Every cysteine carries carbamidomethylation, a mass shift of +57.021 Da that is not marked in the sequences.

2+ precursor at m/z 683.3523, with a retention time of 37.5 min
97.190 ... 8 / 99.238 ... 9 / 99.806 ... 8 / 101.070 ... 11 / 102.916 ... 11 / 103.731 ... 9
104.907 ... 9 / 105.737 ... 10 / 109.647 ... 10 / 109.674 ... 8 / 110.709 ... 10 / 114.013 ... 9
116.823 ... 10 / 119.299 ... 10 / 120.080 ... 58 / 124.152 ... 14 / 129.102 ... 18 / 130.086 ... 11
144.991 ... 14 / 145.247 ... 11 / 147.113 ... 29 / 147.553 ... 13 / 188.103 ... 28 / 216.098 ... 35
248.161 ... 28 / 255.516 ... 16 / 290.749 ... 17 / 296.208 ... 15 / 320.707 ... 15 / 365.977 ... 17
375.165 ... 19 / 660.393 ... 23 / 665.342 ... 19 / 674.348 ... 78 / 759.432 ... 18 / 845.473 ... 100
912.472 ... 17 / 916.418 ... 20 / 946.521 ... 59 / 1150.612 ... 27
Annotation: 845.473 is y9 | 674.348 is precursor-H2O^2 | 946.521 is y10 | 120.080 is imm. F | 216.098 is b2 | 147.113 is y1 | 188.103 is a2 | 248.161 is y2 | 1150.612 is y12 | 660.393 is y6 | 916.418 is b10-H2O | 129.102 is y1-H2O | 101.070 is a1 | 130.086 is y1-NH3
Leading candidate: QSGFTGGAIN(+0.98)AITK (leaning)

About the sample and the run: The sample originates from Prevotella intermedia ATCC 25611 = DSM 20706. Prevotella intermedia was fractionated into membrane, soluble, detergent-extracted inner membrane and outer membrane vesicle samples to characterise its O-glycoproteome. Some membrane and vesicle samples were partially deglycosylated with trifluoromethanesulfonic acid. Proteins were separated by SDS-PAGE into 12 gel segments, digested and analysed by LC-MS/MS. The sample: strain: ATCC 25611. For digestion, trypsin was used. Instrument used: Orbitrap Fusion Lumos.